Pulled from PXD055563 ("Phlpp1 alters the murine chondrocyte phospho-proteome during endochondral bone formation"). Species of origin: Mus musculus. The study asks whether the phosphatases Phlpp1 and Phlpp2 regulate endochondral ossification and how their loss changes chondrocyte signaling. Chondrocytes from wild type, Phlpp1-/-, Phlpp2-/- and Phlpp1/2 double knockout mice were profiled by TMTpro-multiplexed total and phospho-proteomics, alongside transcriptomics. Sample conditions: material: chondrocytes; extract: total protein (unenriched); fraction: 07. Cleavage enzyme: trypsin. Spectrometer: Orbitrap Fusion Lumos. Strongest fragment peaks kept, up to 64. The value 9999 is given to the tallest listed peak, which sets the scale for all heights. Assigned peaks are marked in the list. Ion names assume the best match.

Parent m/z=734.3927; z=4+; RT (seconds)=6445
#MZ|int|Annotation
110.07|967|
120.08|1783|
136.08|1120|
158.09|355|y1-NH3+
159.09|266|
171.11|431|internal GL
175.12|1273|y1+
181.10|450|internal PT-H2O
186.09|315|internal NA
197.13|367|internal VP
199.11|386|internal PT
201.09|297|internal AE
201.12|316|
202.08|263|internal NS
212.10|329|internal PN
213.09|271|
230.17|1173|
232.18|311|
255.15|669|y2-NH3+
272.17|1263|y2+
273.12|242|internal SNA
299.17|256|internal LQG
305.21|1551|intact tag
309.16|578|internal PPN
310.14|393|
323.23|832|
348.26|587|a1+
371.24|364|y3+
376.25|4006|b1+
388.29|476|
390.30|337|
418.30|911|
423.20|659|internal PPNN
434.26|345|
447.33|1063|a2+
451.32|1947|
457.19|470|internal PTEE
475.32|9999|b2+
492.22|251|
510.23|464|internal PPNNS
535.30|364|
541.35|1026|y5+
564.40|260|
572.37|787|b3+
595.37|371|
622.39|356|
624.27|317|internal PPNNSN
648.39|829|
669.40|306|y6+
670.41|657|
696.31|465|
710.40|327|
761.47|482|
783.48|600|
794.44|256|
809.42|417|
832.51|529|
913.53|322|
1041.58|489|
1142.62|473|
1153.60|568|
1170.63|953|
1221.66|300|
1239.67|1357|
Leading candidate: [TMTpro]-AVPPNNSNAAEVDLPTEELQGLVPR
Match confidence: 0.90
Competing matches: -
Calculated mass: 2933.5419 Da | Bonds covered: 8 of 24 | Source protein: Coagulation factor XIII A chain (F13a1, Q8BH61) | Protein positions: 14-38 | Order not fixed by the main ion series: P4-L19, G21-L22